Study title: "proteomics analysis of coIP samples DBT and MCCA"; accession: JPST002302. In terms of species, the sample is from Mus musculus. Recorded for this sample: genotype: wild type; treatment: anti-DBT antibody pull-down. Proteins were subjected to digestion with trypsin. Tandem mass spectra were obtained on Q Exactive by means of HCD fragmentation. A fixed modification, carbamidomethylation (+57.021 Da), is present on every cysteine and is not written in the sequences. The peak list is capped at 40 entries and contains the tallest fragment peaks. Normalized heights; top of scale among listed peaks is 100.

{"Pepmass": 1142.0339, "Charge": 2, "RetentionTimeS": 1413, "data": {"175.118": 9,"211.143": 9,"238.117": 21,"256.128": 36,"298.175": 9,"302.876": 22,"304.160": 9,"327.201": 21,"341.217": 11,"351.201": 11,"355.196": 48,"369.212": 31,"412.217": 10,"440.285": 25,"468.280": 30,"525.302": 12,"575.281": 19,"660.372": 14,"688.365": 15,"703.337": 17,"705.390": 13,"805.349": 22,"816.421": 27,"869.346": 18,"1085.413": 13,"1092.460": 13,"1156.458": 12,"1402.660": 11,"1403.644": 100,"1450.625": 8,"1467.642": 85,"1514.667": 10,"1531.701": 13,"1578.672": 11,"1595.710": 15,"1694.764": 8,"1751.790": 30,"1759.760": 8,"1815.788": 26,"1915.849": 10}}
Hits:
* IPSAVGYQPTLATDM[Oxidation]GTMQ[Deamidated]ER | weak, 55%
* IPSAVGYQPTLATDMGTM[Oxidation]Q[Deamidated]ER | weak, 40%
Too few site-determining ions to place the modification firmly.
Protein: ATP synthase F(1) complex catalytic subunit beta, mitochondrial (Atp5f1b, P56480) | Protein's organism: Mus musculus | Neutral mass: 2282.053 Da
Identified fragments (best match): 175.12 is y1, 211.14 is b2, 238.12 is PSA-H2O internal, 256.13 is PSA internal, 298.18 is b3, 304.16 is y2, 341.22 is a4, 351.20 is b4-H2O, 355.20 is PSAV internal, 369.21 is b4, 412.22 is PSAVG internal, 440.29 is a5, 468.28 is b5, 525.30 is b6, 575.28 is PSAVGY internal, 660.37 is a7, 688.37 is b7, 805.35 is y7-CH4SO, 816.42 is b8, 869.35 is y7, 1085.41 is y9, 1092.46 is y10-CH4SO, 1156.46 is y10, 1403.64 is y13-CH4SO, 1450.63 is y13-NH3, 1467.64 is y13, 1531.70 is y14-CH4SO, 1578.67 is y14-NH3, 1595.71 is y14, 1694.76 is y15-CH4SO, 1751.79 is y16-CH4SO, 1815.79 is y16